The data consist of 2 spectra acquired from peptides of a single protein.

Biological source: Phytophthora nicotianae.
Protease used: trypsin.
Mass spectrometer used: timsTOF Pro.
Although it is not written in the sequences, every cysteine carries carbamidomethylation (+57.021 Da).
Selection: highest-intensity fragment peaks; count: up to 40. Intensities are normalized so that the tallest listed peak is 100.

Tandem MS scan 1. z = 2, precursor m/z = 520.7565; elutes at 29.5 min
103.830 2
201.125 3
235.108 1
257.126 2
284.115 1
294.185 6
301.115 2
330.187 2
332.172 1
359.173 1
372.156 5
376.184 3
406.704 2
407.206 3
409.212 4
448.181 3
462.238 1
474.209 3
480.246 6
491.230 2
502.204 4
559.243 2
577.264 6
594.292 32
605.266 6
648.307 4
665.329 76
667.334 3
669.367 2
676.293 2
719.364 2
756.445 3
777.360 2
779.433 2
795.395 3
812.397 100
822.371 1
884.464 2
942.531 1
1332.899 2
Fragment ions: a(2) (201.13) | ANA internal (257.13) | y(2) (294.19) | NAD internal (301.12) | ANAD internal (372.16) | b(3) (376.18) | y(7)(2+) (406.70) | y(3) (409.21) | y(4)-H2O (462.24) | y(4) (480.25) | y(5)-NH3 (577.26) | y(5) (594.29) | y(6)-NH3 (648.31) | y(6) (665.33) | y(7) (812.40)
Putative peptide: DLFANADFK (0.99)

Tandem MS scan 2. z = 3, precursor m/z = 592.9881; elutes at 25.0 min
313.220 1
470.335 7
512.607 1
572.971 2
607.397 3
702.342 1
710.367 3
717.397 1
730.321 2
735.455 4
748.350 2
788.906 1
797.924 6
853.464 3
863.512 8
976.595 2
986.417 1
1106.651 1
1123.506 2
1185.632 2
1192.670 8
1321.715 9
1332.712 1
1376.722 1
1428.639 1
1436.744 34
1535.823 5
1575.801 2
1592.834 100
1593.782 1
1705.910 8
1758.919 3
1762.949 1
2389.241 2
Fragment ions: y(4) (470.34) | y(13)(3+) (512.61) | y(5) (607.40) | y(12)-NH3(2+) (710.37) | y(6) (735.46) | y(15)(2+) (853.46) | y(7) (863.51) | y(8) (976.60) | y(10) (1192.67) | y(11) (1321.72) | y(12) (1436.74) | y(13) (1535.82) | y(14)-NH3 (1575.80) | y(14) (1592.83) | y(15) (1705.91)
Putative peptide: ALGVDESEIQQHPILK (0.99)

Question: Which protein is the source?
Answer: Necrosis inducing protein NPP1 type (AM587_10006064, W2HPT2).

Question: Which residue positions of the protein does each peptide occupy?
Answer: DLFANADFK (218-226), ALGVDESEIQQHPILK (445-460).

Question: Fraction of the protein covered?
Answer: 25 out of 532 residues (5%).